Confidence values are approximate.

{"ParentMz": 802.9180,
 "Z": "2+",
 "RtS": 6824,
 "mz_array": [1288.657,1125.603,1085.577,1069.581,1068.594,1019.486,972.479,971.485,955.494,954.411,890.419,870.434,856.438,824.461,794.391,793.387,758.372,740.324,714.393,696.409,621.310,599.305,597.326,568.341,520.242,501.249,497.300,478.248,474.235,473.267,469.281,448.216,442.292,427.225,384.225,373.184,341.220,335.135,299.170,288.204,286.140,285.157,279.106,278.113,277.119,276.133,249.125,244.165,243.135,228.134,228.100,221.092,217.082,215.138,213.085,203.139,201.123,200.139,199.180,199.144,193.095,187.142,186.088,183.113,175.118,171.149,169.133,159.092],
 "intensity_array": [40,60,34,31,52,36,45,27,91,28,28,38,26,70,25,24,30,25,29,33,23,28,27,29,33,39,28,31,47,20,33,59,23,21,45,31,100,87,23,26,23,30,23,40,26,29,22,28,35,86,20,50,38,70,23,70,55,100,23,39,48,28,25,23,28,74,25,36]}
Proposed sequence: VVGQLAQQMIGYNLA, 0.99
Modified residues: none; Formula: C71H117N19O21S; Monoisotopic mass: 1603.8392 Da; Error: -11.1 ppm; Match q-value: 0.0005; Residues whose order the peaks leave open: G3-Q4, L14-A15
Assignments:
a2	171.149
b2	199.144
y2	203.139
internal-VGQ	285.157
y3-H2O	299.170
internal-GYN	335.135
b4	384.225
internal-IGYN	448.216
b5	497.300
internal-QQMI	501.249
y5-NH3	520.242
b6	568.341
b7	696.409
b8	824.461
b9	955.494
b10	1068.594
b11	1125.603
b12	1288.657

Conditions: The sample is from Cricetulus griseus. Sample details: strain: CHO-K1 (monoclonal antibody producing); material: cells; medium: SFM-II; treatment: temperature shift to 31 °C. Cleavage enzyme: trypsin. Instrument used: Orbitrap Eclipse. Fragmentation used: HCD.